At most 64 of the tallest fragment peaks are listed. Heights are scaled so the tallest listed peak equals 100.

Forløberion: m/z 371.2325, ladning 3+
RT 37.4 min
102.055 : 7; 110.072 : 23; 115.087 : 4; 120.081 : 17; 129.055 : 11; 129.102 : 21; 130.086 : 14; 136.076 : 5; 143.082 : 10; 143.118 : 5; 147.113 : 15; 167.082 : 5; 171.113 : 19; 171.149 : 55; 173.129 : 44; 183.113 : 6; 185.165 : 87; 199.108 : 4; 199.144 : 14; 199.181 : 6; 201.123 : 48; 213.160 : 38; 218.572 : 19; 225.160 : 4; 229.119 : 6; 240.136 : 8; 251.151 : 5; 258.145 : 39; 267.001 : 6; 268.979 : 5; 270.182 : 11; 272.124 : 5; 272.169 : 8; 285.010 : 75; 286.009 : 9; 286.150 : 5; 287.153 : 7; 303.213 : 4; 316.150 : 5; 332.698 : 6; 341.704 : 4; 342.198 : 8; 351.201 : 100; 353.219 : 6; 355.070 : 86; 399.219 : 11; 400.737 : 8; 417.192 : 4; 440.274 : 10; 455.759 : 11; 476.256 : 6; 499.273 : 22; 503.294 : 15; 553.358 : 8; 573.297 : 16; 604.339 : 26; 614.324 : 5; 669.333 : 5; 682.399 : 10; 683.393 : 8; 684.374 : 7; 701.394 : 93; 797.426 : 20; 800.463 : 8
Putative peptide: VIVVPTAREK - 0.99
Modifications: none | Calculated mass: 1110.6761 Da | Error: -0.4 ppm | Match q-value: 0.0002 | Protein: Isoleucine--tRNA ligase, mitochondrial (Iars2, Q8BIJ6) | Protein positions: 977-986 | Protein's organism: Mus musculus | Neutral mass: 1110.676 Da
Assignments: 147.113 y1; 503.294 y4; 604.339 y5; 701.394 y6; 351.201 y6 2+; 800.463 y7; 400.737 y7 2+; 213.160 b2; 129.102 y1-H2O; 130.086 y1-NH3; 258.145 y2-H2O; 684.374 y6-NH3; 342.198 y6-H2O 2+; 185.165 a2; 102.055 imm. E
Probably mixed in: LSLDELHRK, charge 3, m/z 370.88; its peaks: 201.123 b2; 303.213 y2; 440.274 y3; 553.358 y4; 682.399 y5; 797.426 y6

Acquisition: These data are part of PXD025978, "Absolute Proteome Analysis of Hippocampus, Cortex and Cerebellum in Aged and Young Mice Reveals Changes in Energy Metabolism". Sample: Mus musculus. Experimental condition: strain: C57BL/10J; extract: SDS lysate, MED FASP LysC and trypsin digest. Digestion: trypsin. Acquired on Q Exactive HF with HCD.